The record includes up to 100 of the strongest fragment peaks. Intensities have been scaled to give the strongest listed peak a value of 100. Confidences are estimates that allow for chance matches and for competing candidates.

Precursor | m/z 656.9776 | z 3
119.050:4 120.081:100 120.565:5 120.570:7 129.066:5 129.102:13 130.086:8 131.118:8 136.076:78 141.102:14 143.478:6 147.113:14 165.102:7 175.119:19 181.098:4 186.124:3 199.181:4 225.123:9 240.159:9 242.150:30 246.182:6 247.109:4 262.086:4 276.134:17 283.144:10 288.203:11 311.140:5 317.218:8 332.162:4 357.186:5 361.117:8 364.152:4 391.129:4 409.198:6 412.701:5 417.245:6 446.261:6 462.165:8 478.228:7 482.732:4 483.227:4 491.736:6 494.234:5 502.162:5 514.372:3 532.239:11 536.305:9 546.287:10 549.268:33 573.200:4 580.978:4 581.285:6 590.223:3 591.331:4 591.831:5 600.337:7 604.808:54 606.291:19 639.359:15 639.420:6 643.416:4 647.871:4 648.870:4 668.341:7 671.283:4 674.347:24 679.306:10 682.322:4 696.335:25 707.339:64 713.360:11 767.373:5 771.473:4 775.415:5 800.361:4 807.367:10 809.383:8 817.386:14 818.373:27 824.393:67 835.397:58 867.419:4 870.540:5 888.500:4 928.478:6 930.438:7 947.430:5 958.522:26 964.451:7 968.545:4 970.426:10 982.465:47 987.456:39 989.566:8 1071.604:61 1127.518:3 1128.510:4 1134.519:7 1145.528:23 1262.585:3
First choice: K(+57.02)YEAFQYFQTC(+57.02)EAVK 70% or (+57.02)-KYEAFQYFQTC(+57.02)EAVK 15% or something else 15%
Same sequence; the site is what is uncertain.
Protein's organism: Caenorhabditis elegans; Neutral mass: 1967.911 Da
Ion assignments for the leading candidate: 120.08 (immonium F), 129.10 (y1-H2O), 130.09 (y1-NH3), 136.08 (immonium Y), 147.11 (y1), 246.18 (y2), 262.09 (internal TC(+57.02)), 276.13 (internal FQ), 283.14 (internal YF-CO), 311.14 (internal YF), 317.22 (y3), 332.16 (b2-NH3), 361.12 (internal C(+57.02)EA), 364.15 (internal YEA), 391.13 (internal TC(+57.02)E), 409.20 (y7-H2O++), 412.70 (b6++), 446.26 (y4), 462.17 (internal TC(+57.02)EA), 478.23 (b3), 482.73 (y8-H2O++), 483.23 (y8-NH3++), 491.74 (y8++), 494.23 (b7++), 532.24 (b4-NH3), 549.27 (b4), 606.29 (y5), 668.34 (a5), 679.31 (b5-NH3), 682.32 (b10++), 696.34 (b5), 707.34 (y6), 807.37 (b6-NH3), 817.39 (y7-H2O), 818.37 (y7-NH3), 824.39 (b6), 835.40 (y7), 964.45 (y8-H2O), 970.43 (b7-NH3), 982.47 (y8), 987.46 (b7), 1127.52 (y9-H2O), 1128.51 (y9-NH3), 1134.52 (b8), 1145.53 (y9), 1262.59 (b9)

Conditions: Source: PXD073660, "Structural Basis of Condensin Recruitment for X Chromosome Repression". Sampled organism(s): Caenorhabditis elegans. Digest: trypsin. Data acquired on Orbitrap Ascend.